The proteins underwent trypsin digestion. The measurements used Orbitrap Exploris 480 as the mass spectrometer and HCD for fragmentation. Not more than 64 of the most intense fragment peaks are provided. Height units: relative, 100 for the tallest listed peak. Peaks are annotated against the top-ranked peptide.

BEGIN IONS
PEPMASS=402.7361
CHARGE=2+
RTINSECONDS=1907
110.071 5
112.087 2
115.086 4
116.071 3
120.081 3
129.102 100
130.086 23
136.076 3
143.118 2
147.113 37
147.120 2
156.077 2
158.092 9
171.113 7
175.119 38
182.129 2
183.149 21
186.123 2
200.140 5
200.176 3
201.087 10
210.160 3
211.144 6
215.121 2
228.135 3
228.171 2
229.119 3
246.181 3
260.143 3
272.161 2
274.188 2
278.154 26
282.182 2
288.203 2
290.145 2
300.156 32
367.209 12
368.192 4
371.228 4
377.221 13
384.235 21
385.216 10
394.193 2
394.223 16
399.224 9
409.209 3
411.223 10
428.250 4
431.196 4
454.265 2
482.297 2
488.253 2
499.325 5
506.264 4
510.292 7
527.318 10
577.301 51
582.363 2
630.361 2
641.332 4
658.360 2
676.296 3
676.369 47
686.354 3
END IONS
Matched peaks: y1 = 147.113, y2 = 278.154, y3 = 377.221, y4 = 506.264, y5 = 577.301, y6 = 676.369, b2 = 228.171, b4 = 428.250, b5 = 527.318, b6 = 658.360, y1-H2O = 129.102, y1-NH3 = 130.086, y2-H2O = 260.143, y4-H2O = 488.253, b2-H2O = 210.160, b2-NH3 = 211.144, b3-NH3 = 282.182, b4-NH3 = 411.223, b5-NH3 = 510.292, b6-NH3 = 641.332, a2 = 200.176, a5 = 499.325, a6 = 630.361, parent-NH3++ = 394.223, int VA-CO = 143.118, int VA = 171.113, int AE = 201.087, int EV = 229.119, int VAE = 300.156, int VAEV = 399.224, int AEVM = 431.196
Possible sequences: {"KVAEVMK": "high"}
Calculated mass: 803.4575 Da; Error: +0.2 ppm; Intensity explained: 71%; Backbone bonds with an ion: 6 of 6; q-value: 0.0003; Neutral mass: 803.458 Da